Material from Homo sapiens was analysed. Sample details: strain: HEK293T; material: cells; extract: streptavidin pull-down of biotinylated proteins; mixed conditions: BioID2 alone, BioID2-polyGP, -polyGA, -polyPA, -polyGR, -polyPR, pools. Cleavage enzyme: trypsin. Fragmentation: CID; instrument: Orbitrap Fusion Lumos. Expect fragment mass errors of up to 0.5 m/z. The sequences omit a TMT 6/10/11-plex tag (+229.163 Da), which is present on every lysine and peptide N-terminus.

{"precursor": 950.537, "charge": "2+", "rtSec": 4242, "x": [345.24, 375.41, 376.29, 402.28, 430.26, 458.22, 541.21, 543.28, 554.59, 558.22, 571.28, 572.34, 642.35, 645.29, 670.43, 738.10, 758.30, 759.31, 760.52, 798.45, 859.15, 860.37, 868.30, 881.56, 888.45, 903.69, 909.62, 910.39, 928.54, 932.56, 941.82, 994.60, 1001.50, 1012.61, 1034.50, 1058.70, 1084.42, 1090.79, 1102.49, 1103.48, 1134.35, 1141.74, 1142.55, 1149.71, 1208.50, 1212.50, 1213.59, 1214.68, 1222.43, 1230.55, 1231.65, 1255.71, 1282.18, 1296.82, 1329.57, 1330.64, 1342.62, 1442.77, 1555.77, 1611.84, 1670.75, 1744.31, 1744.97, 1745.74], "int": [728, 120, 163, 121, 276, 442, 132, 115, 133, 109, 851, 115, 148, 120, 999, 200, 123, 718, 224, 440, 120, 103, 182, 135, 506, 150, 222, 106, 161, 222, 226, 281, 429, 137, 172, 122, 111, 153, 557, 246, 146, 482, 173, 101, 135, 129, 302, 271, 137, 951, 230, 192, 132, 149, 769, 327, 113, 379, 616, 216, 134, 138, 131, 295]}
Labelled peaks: 402.28 y3 +LNR, 558.22 y5 +GV, 645.29 y6 +S, 759.31 y7 +N, 888.45 y8 +E, 1001.50 y9 +L, 1102.49 y10 +T, 1230.55 y11 +Q, 1329.57 y12 +V, 1442.77 y13 +L, 1555.77 y14 +L, 345.24 b1 +D, 458.22 b2 +L, 571.28 b3 +L, 670.43 b4 +V, 798.45 b5 +Q, 1012.61 b7 +TL, 1141.74 b8 +E, 1255.71 b9 +N, 1342.62 b10 +S, 1611.84 b13 +GVL, 541.21 y5-NH3, 1213.59 y11-NH3, 881.56 b6-H2O, 994.60 b7-H2O, 430.26 a2, 543.28 a3, 642.35 a4, 941.82 precursor-H2O^2, 572.34 b3 13C, 1103.48 y10 13C, 1142.55 b8 13C, 1214.68 y11-NH3 13C, 1231.65 y11 13C, 1330.64 y12 13C
Candidate: DLLVQTLENSGVLNR (0.99)
PTMs: only the fixed ones
Formula: C79[13C]4H143N22[15N]O27
Calculated mass: 1899.0628 Da
Intensity explained: 74%
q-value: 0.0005
From protein: Centrosomal protein 43 (CEP43, O95684)
Protein positions: 18-32
Order taken from the database: G11-V12, N14-R15